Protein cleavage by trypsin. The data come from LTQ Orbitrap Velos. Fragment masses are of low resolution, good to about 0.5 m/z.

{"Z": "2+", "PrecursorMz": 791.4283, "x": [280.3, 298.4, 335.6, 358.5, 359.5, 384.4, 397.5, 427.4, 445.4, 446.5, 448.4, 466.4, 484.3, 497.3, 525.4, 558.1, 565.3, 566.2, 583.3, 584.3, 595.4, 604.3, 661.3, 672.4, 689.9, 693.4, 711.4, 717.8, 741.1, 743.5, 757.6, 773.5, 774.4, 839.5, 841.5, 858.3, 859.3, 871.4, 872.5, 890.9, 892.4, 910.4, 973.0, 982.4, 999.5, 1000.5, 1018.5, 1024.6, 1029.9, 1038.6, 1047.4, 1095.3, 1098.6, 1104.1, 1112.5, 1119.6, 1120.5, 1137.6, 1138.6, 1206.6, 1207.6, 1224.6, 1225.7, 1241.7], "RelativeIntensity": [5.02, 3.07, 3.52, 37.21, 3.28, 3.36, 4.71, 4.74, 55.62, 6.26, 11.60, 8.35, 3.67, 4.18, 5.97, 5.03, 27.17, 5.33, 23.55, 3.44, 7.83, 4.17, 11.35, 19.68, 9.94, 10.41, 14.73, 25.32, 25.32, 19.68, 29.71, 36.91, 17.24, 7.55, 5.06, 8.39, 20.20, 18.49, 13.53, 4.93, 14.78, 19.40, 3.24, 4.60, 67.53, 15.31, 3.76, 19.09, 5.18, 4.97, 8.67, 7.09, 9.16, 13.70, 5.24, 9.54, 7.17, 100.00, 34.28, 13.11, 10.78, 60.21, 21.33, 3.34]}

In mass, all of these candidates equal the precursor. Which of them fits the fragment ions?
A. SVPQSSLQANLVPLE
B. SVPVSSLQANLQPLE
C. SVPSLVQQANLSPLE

Chosen: C (SVPSLVQQANLSPLE). b and y ions that find a matching peak: 2 for A, 3 for B and 16 for C.

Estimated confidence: very strong
Peaks accounted for: 1137.6 b(11) | 999.5 y(9) | 1224.6 b(12) | 445.4 y(4) | 1138.6 b(11) isotope | 565.3 b(6)-H2O | 583.3 b(6) | 1225.7 b(12) isotope | 672.4 y(6) | 743.5 y(7) | 910.4 b(9) | 1024.6 b(10) | 871.4 y(8) | 1000.5 y(9) isotope | 892.4 b(9)-H2O | 711.4 b(7) | 1206.6 b(12)-H2O | 693.4 b(7)-H2O | 1119.6 b(11)-H2O | 1098.6 y(10) | 466.4 b(5)-H2O | 839.5 b(8) | 1120.5 b(11)-H2O isotope | 446.5 y(4) isotope | 566.2 b(6)-H2O isotope | 982.4 y(9)-NH3 | 484.3 b(5) | 584.3 b(6) isotope